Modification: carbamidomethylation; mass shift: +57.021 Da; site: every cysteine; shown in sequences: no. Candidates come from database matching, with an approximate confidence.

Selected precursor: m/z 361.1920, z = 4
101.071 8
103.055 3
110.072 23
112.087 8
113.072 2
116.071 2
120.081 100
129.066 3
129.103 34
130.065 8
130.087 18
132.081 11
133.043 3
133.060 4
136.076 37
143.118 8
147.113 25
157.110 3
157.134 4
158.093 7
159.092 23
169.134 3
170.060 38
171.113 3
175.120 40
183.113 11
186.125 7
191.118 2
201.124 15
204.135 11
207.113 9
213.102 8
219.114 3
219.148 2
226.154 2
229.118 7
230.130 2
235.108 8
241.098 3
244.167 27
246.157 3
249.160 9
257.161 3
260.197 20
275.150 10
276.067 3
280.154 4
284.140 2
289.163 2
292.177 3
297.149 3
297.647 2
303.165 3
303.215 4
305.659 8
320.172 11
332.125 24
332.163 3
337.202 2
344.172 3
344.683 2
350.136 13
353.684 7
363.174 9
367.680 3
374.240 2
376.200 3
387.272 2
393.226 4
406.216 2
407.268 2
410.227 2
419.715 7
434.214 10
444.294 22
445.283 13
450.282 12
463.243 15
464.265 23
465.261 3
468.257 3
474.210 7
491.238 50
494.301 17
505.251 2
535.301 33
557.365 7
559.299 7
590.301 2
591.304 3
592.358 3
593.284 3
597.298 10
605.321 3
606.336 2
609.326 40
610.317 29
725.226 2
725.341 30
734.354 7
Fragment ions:
y1: 175.120
y2: 303.215
y3: 450.282
y4: 610.317
y4²⁺: 305.659
y5: 725.341
y5²⁺: 363.174
y6²⁺: 419.715
b2: 320.172
b3: 434.214
b4: 491.238
y1-H2O: 157.110
y1-NH3: 158.093
y4-NH3: 593.284
y4-NH3²⁺: 297.149
b4-NH3: 474.210
a2: 292.177
a3: 406.216
a4: 463.243
R-NH3 immonium: 112.087
F immonium: 120.081
C(cam) immonium: 133.043
Y immonium: 136.076
Putative IDs: {"RYNGIIDCFKR": "high"}
Mods: only the fixed ones
Calculated monoisotopic mass: 1440.7296 Da
Mass error: +6.4 ppm
Explained intensity: 37%
Protein: ADP,ATP carrier protein (aac, P02723)
Protein positions: 56-66
Organism: Neurospora crassa
Precursor neutral mass: 1440.739 Da
Order not shown by the fragments: R1-Y2

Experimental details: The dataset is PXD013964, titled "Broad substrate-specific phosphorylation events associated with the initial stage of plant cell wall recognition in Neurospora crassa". Sample source (organism): Neurospora crassa. Conditions of this sample: strain: FGSC 2489; genotype: wild type; medium: Vogel's salts, pre-grown on 2% sucrose; treatment: cellobiose; dose: 0.5%; time: 2 minute. The peptides come from proteins digested with trypsin. MS/MS acquired on Q Exactive.